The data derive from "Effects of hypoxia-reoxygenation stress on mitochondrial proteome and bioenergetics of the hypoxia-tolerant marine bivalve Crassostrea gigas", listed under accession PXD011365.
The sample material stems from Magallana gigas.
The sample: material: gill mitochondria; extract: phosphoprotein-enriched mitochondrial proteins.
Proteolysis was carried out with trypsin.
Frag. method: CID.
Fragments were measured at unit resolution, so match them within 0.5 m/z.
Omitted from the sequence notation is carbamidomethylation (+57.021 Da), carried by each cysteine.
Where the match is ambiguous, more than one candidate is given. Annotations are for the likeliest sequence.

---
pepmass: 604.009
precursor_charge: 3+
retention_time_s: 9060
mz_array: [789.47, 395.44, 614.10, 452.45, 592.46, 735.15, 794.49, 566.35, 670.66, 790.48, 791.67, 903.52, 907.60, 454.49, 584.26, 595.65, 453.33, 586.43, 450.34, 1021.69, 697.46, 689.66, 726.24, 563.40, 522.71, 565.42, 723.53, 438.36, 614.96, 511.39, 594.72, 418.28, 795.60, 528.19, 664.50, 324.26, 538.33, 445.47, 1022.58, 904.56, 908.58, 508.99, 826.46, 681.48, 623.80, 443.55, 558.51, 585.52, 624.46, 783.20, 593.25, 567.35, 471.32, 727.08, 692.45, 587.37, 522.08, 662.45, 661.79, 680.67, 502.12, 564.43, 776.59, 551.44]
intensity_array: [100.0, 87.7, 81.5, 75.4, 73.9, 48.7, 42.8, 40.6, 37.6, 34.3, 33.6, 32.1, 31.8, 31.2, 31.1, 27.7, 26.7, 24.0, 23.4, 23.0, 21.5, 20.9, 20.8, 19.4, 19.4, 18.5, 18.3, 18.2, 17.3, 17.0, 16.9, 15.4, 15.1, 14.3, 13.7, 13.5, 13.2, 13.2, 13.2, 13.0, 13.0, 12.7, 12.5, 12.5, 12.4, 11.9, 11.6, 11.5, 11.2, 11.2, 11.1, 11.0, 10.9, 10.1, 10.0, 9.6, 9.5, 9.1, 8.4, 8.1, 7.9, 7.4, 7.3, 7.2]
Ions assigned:
ion	m/z
y3	450.34
y4	563.40
y5	692.45
y6	789.47
y6(2+)	395.44
y7	903.52
y7(2+)	452.45
y8(2+)	508.99
y9(2+)	565.42
y10(2+)	614.10
y11(2+)	670.66
y12(2+)	735.15
b4	471.32
b5	584.26
b7	794.49
b8	907.60
b8(2+)	454.49
b9	1021.69
b9(2+)	511.39
b11(2+)	624.46
b3-H2O	324.26
b5-H2O	566.35
b7-H2O	776.59
b8-H2O(2+)	445.47
y4 M+1	564.43
b5-H2O M+1	567.35
y6 M+1	790.48
b7 M+1	795.60
y7 M+1	904.56
b8 M+1	908.58
b9 M+1	1022.58
Peptide matches:
1) EVIELPLINPELFQR - 0.99
Mods: none; Calculated mass: 1809.0036 Da; Matched intensity: 62%; Bonds covered: 10 of 14; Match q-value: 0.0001; Neutral mass: 1809.005 Da